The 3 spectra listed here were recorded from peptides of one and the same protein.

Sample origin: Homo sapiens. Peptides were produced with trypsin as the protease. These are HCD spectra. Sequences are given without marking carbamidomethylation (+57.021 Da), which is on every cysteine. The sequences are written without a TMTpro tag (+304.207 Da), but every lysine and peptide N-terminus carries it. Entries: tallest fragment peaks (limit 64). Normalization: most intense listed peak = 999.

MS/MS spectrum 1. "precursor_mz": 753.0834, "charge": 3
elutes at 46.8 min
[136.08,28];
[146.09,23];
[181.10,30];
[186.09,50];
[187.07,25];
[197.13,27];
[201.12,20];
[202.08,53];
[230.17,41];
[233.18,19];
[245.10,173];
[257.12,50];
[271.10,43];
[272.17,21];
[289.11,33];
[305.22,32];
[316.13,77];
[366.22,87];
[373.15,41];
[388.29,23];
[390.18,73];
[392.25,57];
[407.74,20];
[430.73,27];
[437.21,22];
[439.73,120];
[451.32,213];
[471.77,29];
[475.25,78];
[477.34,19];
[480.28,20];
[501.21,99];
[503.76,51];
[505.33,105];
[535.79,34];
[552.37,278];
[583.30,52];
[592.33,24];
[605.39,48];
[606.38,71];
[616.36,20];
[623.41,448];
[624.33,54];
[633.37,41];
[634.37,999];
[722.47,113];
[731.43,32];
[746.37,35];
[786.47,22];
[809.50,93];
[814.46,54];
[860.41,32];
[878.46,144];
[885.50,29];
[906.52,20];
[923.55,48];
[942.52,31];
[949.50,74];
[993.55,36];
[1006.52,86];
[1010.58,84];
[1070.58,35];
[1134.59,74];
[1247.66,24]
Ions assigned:
451.32,y1
552.37,y2
623.41,y3
722.47,y4
809.50,y5
923.55,y6
1010.58,y7
392.25,b1
505.33,b2
634.37,b3
731.43,b4
878.46,b5
949.50,b6
1006.52,b7
1134.59,b8
1247.66,b9
605.39,y3-18
906.52,y6-17
993.55,y7-17
616.36,b3-18
814.46,b5-64
885.50,b6-64
942.52,b7-64
1070.58,b8-64
477.34,a2
606.38,a3
186.09,internal GQ
201.12,internal LS
202.08,internal SN
245.10,internal PM[Oxidation]
257.12,internal AGQ
271.10,internal SNS-18
289.11,internal SNS
316.13,internal PM[Oxidation]A
373.15,internal PM[Oxidation]AG
501.21,internal PM[Oxidation]AGQ
305.22,tag ion
Best hit: SLEPM[Oxidation]AGQLSNSVATK (high, 99%)

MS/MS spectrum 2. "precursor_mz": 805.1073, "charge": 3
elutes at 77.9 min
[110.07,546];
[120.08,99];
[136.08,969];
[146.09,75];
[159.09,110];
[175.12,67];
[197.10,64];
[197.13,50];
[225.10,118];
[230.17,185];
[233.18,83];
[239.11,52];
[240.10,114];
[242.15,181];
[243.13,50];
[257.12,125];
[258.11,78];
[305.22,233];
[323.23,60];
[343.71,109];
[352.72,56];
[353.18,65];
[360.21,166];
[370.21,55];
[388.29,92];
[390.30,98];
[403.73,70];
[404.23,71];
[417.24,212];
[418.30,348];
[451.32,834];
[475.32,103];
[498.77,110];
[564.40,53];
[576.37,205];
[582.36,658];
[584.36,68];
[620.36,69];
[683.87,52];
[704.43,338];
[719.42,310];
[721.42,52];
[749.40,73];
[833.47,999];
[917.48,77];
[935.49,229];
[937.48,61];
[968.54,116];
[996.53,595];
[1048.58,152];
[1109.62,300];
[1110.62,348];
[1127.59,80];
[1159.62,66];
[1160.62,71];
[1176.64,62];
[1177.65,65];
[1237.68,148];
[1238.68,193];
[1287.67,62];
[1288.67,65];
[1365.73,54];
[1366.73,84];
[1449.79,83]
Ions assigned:
451.32,y1
582.36,y2
719.42,y3
360.21,y3^2
403.73,y4^2
935.49,y5
1048.58,y6
1176.64,y7
418.30,b1
475.32,b2
576.37,b3
704.43,b4
833.47,b5
996.53,b6
1109.62,b7
1237.68,b8
1365.73,b9
917.48,y5-18
1159.62,y7-17
1287.67,y8-17
390.30,a1
968.54,a6
197.10,internal SH-28
225.10,internal SH
240.10,internal QE-18
242.15,internal LQ
243.13,internal LE
257.12,internal QQ
258.11,internal QE
370.21,internal LQQ
110.07,imm. H
136.08,imm. Y
305.22,tag ion
404.23,y4^2 isotope
1110.62,b7 isotope
1160.62,y7-17 isotope
1177.65,y7 isotope
1238.68,b8 isotope
1288.67,y8-17 isotope
1366.73,b9 isotope
Best hit: LGTQEYLQQLESHMK (high, 99%)

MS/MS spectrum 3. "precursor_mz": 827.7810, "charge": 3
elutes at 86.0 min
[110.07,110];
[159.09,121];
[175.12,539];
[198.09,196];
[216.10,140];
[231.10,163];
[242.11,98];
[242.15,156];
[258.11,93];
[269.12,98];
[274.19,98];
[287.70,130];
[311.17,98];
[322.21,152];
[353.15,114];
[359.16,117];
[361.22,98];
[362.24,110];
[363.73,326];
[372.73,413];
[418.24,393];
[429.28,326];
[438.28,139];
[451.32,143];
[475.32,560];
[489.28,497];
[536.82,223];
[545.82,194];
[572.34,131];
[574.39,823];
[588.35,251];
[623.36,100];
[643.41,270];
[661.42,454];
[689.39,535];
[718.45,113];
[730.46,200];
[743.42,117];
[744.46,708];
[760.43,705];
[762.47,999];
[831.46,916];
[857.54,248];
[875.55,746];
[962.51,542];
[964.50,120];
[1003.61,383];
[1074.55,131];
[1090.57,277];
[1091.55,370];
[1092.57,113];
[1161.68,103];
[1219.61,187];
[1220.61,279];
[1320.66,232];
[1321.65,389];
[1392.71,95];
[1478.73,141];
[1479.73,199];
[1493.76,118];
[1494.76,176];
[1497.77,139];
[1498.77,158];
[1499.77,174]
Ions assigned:
175.12,y1
274.19,y2
361.22,y3
418.24,y4
489.28,y5
588.35,y6
689.39,y7
760.43,y8
831.46,y9
962.51,y10
1090.57,y11
1219.61,y12
1320.66,y13
1478.73,y15
362.24,b1
475.32,b2
574.39,b3
661.42,b4
762.47,b5
875.55,b6
1003.61,b7
1161.68,b9
643.41,b4-18
744.46,b5-18
857.54,b6-18
198.09,internal QS-18
216.10,internal QS
231.10,internal TE
242.15,internal LQ
258.11,internal EQ
359.16,internal TEQ
1220.61,y12 isotope
1479.73,y15 isotope
Best hit: GLVSTLQSATEQMAATVAGSVR (high, 99%)

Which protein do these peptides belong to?
Enhancer of mRNA-decapping protein 4 (EDC4, Q6P2E9).

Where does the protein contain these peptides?
SLEPMAGQLSNSVATK (1058-1073), LGTQEYLQQLESHMK (1143-1157), GLVSTLQSATEQMAATVAGSVR (1176-1197).

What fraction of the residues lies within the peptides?
covered=53; length=1401 residues; coverage=4%